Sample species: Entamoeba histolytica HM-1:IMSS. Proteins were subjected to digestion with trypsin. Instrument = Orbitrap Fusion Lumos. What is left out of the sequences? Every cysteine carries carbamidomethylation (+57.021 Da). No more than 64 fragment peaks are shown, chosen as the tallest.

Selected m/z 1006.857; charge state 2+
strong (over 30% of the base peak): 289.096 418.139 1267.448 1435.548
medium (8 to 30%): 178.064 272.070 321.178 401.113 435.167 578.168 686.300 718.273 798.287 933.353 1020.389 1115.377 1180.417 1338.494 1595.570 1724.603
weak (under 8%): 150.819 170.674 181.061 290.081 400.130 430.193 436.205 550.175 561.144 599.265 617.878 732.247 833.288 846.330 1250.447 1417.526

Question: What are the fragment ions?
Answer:
321.178,y3 +SSK
436.205,y4 +D
599.265,y5 +Y
686.300,y6 +S
846.330,y7 +C
933.353,y8 +S
1020.389,y9 +S
1180.417,y10 +C
1267.448,y11 +S
1338.494,y12 +A
1435.548,y13 +P
718.273,y13^2
1595.570,y14 +C
798.287,y14^2
1724.603,y15 +E
289.096,b2 +CQ
418.139,b3 +E
578.168,b4 +C
833.288,b7 +PAS
1250.447,y11-NH3
1417.526,y13-H2O
272.070,b2-NH3
400.130,b3-H2O
401.113,b3-NH3
561.144,b4-NH3
550.175,a4
290.081,EC internal

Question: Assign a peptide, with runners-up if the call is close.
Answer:
1. CQECPASCSSCSYDSSK, 99%

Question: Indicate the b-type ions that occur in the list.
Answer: b2, b3, b4 and b7.

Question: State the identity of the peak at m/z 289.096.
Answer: m/z 289.096 represents b2, namely the first 2 residues (CQ), charge 1+.

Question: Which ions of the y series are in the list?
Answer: y3, y4, y5, y6, y7, y8, y9, y10, y11, y12, y13, y14 and y15.

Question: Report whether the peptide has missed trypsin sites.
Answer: Zero missed sites.